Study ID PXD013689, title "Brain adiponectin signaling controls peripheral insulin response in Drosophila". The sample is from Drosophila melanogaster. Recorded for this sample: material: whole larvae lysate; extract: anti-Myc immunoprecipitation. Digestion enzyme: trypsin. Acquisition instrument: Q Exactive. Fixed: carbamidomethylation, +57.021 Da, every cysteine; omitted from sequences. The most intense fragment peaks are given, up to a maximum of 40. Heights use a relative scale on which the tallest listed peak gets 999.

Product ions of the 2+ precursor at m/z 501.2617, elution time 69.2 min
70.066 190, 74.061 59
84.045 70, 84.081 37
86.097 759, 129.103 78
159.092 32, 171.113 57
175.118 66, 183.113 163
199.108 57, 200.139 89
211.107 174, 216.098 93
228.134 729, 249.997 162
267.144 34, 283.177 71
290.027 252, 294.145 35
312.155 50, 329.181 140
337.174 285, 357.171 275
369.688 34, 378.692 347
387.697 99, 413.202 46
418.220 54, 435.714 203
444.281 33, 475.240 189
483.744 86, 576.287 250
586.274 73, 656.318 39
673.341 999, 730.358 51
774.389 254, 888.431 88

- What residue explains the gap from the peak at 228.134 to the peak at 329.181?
  Taking the difference yields 101.047, in agreement with threonine (T), residue mass 101.048.

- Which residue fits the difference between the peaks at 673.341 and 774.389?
  A residue mass of 101.048, that of threonine (T), matches the observed gap of 101.048.

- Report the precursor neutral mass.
  First m/z − 1.00728, then × 2: 1000.509 Da.

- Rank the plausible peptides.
  LNTPTGGWR
Confidence: high

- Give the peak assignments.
  y6 at 673.34, imm L/I at 86.10, b2 at 228.13, y7-H2O++ at 378.69, y6++ at 337.17, y7 at 774.39, y5 at 576.29, y8-H2O++ at 435.71, imm P at 70.07, y4 at 475.24, b2-NH3 at 211.11, b3 at 329.18, y7++ at 387.70, internal-NT at 216.10, a2 at 200.14, y8 at 888.43, y1 at 175.12, imm T at 74.06, internal-TP at 199.11, internal-TP-CO at 171.11, y3 at 418.22, b3-NH3 at 312.16, y6-NH3 at 656.32, imm W at 159.09

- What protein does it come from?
  Large ribosomal subunit protein uL30 (RpL7, P32100), residues 217 to 225.

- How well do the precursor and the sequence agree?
  The calculated value is m/z 501.2618, and the resulting error is -0.2 ppm.

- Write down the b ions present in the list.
  b2 and b3.